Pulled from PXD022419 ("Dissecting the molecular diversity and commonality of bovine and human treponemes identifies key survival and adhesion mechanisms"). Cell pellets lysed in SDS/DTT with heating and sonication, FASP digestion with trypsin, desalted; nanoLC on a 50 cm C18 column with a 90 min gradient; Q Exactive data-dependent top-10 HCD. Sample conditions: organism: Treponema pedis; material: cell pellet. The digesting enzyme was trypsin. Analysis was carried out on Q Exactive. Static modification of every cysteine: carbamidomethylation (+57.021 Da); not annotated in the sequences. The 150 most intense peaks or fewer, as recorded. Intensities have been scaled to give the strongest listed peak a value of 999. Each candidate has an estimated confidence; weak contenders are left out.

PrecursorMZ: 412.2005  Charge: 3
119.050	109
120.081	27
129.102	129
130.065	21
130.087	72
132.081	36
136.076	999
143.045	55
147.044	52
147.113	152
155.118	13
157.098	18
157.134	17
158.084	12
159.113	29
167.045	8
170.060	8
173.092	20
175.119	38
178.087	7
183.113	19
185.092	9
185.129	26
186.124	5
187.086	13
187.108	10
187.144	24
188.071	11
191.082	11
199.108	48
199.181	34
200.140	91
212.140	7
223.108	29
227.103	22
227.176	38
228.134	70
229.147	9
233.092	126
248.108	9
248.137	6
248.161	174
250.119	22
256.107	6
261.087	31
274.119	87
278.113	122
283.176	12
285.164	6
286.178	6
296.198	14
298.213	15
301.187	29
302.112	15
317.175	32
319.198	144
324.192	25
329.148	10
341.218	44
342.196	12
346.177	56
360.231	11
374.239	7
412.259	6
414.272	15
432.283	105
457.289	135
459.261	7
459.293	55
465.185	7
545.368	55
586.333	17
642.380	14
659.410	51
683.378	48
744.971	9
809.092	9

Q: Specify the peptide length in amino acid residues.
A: 10 amino acid residues.

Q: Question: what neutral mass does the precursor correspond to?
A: With 1.00728 as the proton mass, (m/z − 1.00728) × 3 = 1233.580 Da.

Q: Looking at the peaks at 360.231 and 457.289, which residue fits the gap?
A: Observed 97.058, residue mass 97.053, matched to proline (P).

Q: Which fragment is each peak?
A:
ion	m/z
y1 +R	175.119
y3 +GK	360.231
y4 +P	457.289
y4 2+	229.147
y5 +E	586.333
y6 +P	683.378
y6 2+	342.196
b2 +DW	302.112
a2	274.119
internal PGK	283.176
Y immonium	136.076

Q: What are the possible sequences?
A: {"DWYSPEPGKR": "99%"}

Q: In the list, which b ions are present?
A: b2.

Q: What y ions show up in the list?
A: y1, y3, y4, y5 and y6.

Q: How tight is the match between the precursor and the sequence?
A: The calculated m/z equals 412.1999; accordingly, the error equals +1.5 ppm.

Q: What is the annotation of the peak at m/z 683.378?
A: The signal at m/z 683.378 is annotated y6: the last 6 residues (PEPGKR), charge 1+.